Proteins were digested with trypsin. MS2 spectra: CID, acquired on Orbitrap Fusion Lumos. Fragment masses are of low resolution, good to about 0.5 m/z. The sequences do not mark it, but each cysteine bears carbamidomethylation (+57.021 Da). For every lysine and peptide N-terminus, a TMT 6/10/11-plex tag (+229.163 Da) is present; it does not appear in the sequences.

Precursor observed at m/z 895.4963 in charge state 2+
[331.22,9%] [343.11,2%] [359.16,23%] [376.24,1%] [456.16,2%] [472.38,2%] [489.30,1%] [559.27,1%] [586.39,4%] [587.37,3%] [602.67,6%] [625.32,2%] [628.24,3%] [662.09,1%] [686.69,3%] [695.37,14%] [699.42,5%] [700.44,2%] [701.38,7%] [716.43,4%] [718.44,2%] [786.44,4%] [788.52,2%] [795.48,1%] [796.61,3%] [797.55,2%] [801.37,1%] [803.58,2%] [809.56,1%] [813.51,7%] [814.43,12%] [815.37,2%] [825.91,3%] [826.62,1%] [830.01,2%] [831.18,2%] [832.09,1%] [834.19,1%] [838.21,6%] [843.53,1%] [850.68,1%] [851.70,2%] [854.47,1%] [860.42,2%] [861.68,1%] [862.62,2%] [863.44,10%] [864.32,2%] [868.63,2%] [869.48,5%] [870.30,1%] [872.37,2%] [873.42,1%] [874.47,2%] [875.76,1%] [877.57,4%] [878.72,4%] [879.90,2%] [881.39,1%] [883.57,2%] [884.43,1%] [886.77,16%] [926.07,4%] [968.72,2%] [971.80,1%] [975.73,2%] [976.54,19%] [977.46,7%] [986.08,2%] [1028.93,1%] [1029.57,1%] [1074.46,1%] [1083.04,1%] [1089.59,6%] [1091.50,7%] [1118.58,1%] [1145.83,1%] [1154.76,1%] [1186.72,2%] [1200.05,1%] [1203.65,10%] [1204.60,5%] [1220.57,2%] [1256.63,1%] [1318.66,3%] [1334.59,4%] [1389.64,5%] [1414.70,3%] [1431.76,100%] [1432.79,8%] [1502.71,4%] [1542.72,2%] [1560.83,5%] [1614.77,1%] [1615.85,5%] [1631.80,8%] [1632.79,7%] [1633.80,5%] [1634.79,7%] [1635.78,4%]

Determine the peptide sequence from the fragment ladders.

Precursor record: m/z 895.4963 | charge 2+ | neutral mass 1788.978 Da.

Starting from water plus a proton (19.018), the y series reads from the C-terminus:
y? 586.39: +567.37 = a gap, not read here
y? 699.42: +113.03 = L/I
y? 813.51: +114.09 = N
y? 976.54: +163.03 = Y
y? 1089.59: +113.05 = L/I
y? 1203.65: +114.06 = N
y? 1334.59: +130.94 = M
y? 1431.76: +97.17 = P
From the last y ion up to MH+: 358.23 = E with the terminal +229.16

Start at 1.007 (a proton) and follow the b series from the N-terminus:
b1 359.16: +358.15 = E with the terminal +229.16
b? 701.38: +342.22 = a gap (could be R + W, in either order)
b? 814.43: +113.05 = L/I
b? 977.46: +163.03 = Y
b? 1091.50: +114.04 = N
b? 1204.60: +113.10 = L/I
b? 1318.66: +114.06 = N
b? 1389.64: +70.98 = A
b? 1502.71: +113.07 = L/I
b? 1615.85: +113.14 = L/I
Gap between the last b ion and the whole peptide (MH+, less water): 156.12 = R

So the match is EPMNIYNLNAIIR, and its mass works out to 1788.976 Da. The mass differences alone cannot distinguish L from I.

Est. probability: 0.99
Fragment matches: 331.22 -> a1, 359.16 -> b1, 586.39 -> y5, 699.42 -> y6, 700.44 -> y6+i, 701.38 -> b4, 716.43 -> y12^2, 786.44 -> a5, 813.51 -> y7, 814.43 -> b5, 815.37 -> b5+i, 886.77 -> parent-H2O^2, 976.54 -> y8, 977.46 -> b6, 1089.59 -> y9, 1091.50 -> b7, 1203.65 -> y10, 1204.60 -> b8, 1318.66 -> b9, 1334.59 -> y11, 1389.64 -> b10, 1414.70 -> y12-NH3, 1431.76 -> y12, 1432.79 -> y12+i, 1502.71 -> b11, 1615.85 -> b12